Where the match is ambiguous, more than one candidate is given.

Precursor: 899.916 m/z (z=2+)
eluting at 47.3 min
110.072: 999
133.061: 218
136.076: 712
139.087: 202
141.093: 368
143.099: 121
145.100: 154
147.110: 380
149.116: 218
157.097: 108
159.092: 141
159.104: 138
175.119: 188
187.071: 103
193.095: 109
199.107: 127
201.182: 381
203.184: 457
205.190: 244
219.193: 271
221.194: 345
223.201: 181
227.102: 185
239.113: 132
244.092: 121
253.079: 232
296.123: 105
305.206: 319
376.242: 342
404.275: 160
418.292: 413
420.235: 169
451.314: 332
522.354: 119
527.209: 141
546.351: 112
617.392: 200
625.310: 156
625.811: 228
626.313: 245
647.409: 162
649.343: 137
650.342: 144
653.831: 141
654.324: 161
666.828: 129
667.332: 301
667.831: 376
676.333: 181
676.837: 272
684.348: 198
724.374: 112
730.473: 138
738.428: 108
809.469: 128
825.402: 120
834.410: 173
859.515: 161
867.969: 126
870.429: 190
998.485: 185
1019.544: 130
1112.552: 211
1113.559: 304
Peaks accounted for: 133.061 is y1; 296.123 is y2; 420.235 is b1; 684.348 is b3; 870.429 is b4; 998.485 is b5; 136.076 is Imm-Y; 159.092 is Imm-W
Peptide: (+304.21)-DTYWQYVGEGYN [65%]
Observed mass: 1797.817 Da

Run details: The material is from Penaeus vannamei. Sample conditions: material: hepatopancreas; treatment: white spot syndrome virus infection; time: 12 h post infection. The peptides come from proteins digested with trypsin. The measurements were made on Q Exactive HF.